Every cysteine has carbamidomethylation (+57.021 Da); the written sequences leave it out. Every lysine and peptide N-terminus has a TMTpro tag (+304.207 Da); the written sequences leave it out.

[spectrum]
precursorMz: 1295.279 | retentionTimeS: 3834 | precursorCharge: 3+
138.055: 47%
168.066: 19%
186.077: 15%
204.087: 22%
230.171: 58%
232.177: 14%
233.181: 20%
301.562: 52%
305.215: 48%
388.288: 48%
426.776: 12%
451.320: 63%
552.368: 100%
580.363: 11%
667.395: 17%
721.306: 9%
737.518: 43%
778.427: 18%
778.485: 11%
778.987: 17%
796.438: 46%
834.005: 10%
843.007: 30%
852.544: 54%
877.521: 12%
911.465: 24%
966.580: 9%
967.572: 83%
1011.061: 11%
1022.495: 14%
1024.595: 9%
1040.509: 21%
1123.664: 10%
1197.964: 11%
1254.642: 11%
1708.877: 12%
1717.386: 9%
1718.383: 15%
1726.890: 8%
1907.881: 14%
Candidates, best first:
* KNDGVKES(ph)S(ph)ES(ph)TNTTIEDEDTK, outside chance
* KNDGVKES(ph)S(ph)ESTNT(ph)TIEDEDTK, outside chance
* KNDGVKES(ph)S(ph)EST(ph)NTTIEDEDTK, outside chance
* KNDGVKES(ph)SES(ph)T(ph)NTTIEDEDTK, outside chance
Annotated peaks for the first candidate:
451.320 y1 +K
552.368 y2 +T
667.395 y3 +D
796.438 y4 +E
911.465 y5 +D
1040.509 y6 +E
1254.642 y8 +TI
737.518 b1 +K
966.580 b3 +ND
778.427 y4-H2O
1022.495 y6-H2O
834.005 b7-NH3++
305.215 tag ion

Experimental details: Sample source (organism): Mus musculus. The sample: material: brain. Enzyme: trypsin. How were the spectra acquired? On Q Exactive HF, using HCD.